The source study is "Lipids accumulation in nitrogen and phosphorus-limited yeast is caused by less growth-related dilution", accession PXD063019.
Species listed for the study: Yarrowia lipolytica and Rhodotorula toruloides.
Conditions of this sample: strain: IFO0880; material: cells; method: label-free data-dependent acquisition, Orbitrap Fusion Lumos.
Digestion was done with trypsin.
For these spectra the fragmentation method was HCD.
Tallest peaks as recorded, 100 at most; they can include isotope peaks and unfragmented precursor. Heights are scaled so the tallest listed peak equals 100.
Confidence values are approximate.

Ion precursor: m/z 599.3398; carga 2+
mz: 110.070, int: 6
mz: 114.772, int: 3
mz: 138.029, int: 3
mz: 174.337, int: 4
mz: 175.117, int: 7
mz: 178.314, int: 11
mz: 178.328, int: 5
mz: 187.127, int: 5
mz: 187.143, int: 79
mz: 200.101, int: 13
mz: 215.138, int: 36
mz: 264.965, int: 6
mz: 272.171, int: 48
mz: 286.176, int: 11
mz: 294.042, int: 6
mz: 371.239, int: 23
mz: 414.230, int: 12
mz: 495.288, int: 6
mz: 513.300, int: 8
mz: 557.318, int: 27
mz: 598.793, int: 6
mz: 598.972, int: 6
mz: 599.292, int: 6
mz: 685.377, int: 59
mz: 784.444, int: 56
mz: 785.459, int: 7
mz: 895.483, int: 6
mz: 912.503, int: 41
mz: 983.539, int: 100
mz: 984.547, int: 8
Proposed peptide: TLAQVQWVPR
Probability correct: 0.99
Modified residues: none; Formula: C55H88N16O14; Monoisotopic mass: 1196.6666 Da; Error: -1.3 ppm; Cleavages seen: 8 of 9; Precursor neutral mass: 1196.665 Da; Order not shown by the fragments: T1-L2
Fragment matches: 175.117 (y1), 272.171 (y2), 371.239 (y3), 557.318 (y4), 685.377 (y5), 784.444 (y6), 912.503 (y7), 983.539 (y8), 215.138 (b2), 286.176 (b3), 414.230 (b4), 513.300 (b5), 895.483 (y7-NH3), 495.288 (b5-H2O), 187.143 (a2), 200.101 (internal AQ), 984.547 (y8 isotope)